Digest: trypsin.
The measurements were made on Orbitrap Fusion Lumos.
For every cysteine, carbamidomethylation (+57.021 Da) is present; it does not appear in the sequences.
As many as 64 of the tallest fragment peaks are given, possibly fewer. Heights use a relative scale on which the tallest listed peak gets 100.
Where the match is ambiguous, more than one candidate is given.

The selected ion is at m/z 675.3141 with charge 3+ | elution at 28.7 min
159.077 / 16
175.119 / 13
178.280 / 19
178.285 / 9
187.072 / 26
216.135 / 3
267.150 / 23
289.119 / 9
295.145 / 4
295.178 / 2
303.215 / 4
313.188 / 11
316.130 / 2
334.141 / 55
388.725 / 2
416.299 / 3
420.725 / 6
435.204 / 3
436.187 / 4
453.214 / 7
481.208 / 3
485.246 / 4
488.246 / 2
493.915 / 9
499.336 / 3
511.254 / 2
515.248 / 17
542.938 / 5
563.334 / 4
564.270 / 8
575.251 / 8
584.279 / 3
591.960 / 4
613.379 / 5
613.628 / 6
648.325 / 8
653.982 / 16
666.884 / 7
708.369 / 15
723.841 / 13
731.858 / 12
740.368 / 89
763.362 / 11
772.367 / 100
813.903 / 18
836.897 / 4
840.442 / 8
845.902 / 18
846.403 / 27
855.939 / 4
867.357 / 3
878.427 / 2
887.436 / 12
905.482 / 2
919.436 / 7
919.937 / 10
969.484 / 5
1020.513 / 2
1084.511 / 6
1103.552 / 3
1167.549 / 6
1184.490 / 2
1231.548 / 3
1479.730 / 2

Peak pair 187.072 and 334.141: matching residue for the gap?
For a gap of 147.069, the match is phenylalanine (F), with residue mass 147.068.

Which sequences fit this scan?
GEFFPSKM(ox)DEYNM(ox)IKR, 99%

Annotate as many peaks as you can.
a2 (159.08) | y1 (175.12) | b2 (187.07) | internal-SK (216.14) | internal-FF-CO (267.15) | internal-FF (295.15) | internal-PSK-H2O (295.18) | y2 (303.22) | internal-PSK (313.19) | b3-H2O (316.13) | b3 (334.14) | y6-CH4SO^2+ (388.73) | y3 (416.30) | y6^2+ (420.73) | a4 (453.21) | b4 (481.21) | y7^2+ (485.25) | y4-CH4SO (499.34) | y4 (563.33) | y13^3+ (564.27) | internal-PSKM(ox)D (575.25) | y5-CH4SO (613.38) | p-CH4SO^3+ (653.98) | y11^2+ (723.84) | y12-CH4SO^2+ (740.37) | y12-H2O^2+ (763.36) | y12^2+ (772.37) | y13-CH4SO^2+ (813.90) | y13-H2O^2+ (836.90) | y6 (840.44) | y13^2+ (845.90) | y13^2+ iso1 (846.40) | y14-CH4SO^2+ (887.44) | y7-CH4SO (905.48) | y14^2+ (919.44) | y14^2+ iso1 (919.94) | y7 (969.48) | y8-CH4SO (1020.51) | y8 (1084.51) | y9-CH4SO (1167.55) | b10 (1184.49) | y9 (1231.55) | y12-CH4SO (1479.73)